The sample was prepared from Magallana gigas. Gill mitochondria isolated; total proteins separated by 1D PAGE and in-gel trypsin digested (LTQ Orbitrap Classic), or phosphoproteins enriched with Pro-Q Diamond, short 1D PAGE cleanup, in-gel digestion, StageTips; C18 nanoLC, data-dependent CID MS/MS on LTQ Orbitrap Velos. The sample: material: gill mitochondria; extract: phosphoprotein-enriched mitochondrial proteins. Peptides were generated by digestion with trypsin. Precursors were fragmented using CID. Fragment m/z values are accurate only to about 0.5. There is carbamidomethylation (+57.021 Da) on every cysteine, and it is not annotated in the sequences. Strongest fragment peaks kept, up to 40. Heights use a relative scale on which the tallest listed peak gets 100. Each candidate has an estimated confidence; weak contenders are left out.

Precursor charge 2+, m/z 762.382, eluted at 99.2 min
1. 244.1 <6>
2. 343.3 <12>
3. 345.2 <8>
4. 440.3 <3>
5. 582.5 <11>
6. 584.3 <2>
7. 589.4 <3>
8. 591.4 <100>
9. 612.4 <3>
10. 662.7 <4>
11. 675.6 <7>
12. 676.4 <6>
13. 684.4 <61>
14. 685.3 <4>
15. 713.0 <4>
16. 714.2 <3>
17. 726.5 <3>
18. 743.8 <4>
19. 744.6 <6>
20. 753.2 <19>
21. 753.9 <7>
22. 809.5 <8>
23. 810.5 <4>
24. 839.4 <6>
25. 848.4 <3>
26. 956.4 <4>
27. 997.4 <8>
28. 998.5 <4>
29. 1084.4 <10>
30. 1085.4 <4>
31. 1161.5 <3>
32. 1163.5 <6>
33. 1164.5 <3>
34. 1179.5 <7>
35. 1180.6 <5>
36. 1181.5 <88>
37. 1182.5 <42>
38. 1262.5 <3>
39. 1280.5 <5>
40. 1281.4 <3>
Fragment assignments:
244.1: y2
345.2: y3
589.4: y5
839.4: y7
997.4: y9
1084.4: y10
1181.5: y11
591.4: y11^2+
684.4: y12^2+
713.0: y13^2+
343.3: b3
584.3: b6
848.4: b8
1179.5: b11
1280.5: b12
1163.5: y11-H2O
582.5: y11-H2O^2+
1161.5: b11-H2O
1262.5: b12-H2O
753.2: parent-H2O^2+
998.5: y9 isotope
1085.4: y10 isotope
1180.6: b11 isotope
1182.5: y11 isotope
1281.4: b12 isotope
Peptide call: VGWPSGTYSMITPK 0.99
Matched intensity: 86% | Cleavages seen: 11 of 13 | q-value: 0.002 | Residues the ladder does not order: M10-I11, P13-K14